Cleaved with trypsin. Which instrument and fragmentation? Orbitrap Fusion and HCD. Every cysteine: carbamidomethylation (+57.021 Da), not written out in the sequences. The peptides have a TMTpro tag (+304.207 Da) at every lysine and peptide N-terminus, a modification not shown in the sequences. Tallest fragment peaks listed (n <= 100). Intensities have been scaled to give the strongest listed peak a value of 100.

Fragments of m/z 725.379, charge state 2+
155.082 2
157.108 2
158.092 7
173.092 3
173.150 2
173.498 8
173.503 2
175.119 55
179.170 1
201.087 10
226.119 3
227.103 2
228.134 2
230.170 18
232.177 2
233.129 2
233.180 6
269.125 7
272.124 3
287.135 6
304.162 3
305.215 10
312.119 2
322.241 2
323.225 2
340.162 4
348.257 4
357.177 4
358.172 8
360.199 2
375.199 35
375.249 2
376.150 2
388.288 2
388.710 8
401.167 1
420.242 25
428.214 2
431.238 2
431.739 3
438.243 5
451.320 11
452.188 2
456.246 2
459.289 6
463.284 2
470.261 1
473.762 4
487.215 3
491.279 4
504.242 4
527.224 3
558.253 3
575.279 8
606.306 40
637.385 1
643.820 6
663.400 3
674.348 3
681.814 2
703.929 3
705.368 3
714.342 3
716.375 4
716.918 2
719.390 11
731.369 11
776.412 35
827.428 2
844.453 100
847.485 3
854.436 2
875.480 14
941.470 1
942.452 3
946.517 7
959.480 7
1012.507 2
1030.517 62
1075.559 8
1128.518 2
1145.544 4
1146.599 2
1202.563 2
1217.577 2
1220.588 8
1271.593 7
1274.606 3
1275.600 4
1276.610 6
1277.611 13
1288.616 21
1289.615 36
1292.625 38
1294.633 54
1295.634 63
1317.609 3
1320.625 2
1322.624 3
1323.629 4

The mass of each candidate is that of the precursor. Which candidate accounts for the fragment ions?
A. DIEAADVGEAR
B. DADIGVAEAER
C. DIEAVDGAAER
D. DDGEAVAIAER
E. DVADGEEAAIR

Candidate B: DADIGVAEAER. b and y ions matched: 5 for A, 19 for B, 7 for C, 7 for D and 4 for E.

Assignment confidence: 0.99
Marked peaks: y1-H2O 157.108, y1-NH3 158.092, int(AE-CO) 173.092, y1 175.119, int(AE) 201.087, int(GVA) 228.134, int(AEA) 272.124, y2-NH3 287.135, y2 304.162, cleaved tag 305.215, int(ADIG) 357.177, y3-NH3 358.172, y3 375.199, int(AEAE) 401.167, b1 420.242, a2 463.284, y4-NH3 487.215, b2 491.279, y4 504.242, y5-NH3 558.253, y5 575.279, b3 606.306, y6 674.348, y7-NH3 714.342, prec-H2O++ 716.375, b4 719.390, y7 731.369, b5 776.412, y8-NH3 827.428, y8 844.453, a6 847.485, b6 875.480, y9-H2O 941.470, y9-NH3 942.452, b7 946.517, y9 959.480, y10-H2O 1012.507, y10 1030.517, b8 1075.559, b9 1146.599